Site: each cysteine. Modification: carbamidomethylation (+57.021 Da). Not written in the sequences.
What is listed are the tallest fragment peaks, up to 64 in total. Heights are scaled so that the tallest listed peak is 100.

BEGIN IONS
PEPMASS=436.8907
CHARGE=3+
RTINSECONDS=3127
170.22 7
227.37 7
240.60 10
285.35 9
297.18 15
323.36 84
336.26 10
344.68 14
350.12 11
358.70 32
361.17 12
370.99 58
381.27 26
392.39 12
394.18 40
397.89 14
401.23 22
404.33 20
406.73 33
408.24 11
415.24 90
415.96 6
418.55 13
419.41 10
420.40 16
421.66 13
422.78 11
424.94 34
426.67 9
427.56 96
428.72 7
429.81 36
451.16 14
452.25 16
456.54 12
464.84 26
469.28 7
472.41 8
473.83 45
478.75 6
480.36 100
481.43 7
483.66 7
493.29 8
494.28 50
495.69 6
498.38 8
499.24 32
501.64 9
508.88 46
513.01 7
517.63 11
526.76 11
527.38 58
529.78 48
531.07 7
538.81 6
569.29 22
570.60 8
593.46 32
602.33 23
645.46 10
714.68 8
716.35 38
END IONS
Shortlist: unassigned

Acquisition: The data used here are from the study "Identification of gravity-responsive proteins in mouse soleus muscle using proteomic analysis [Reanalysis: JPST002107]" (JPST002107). Sample species: Mus musculus. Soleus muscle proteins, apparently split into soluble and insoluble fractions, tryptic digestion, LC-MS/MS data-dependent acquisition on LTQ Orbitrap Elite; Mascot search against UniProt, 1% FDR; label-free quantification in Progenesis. Proteins were cut into peptides with trypsin. For these measurements the instrument was LTQ Orbitrap Elite and fragmentation was done by CID. Expect fragment mass errors of up to 0.5 m/z.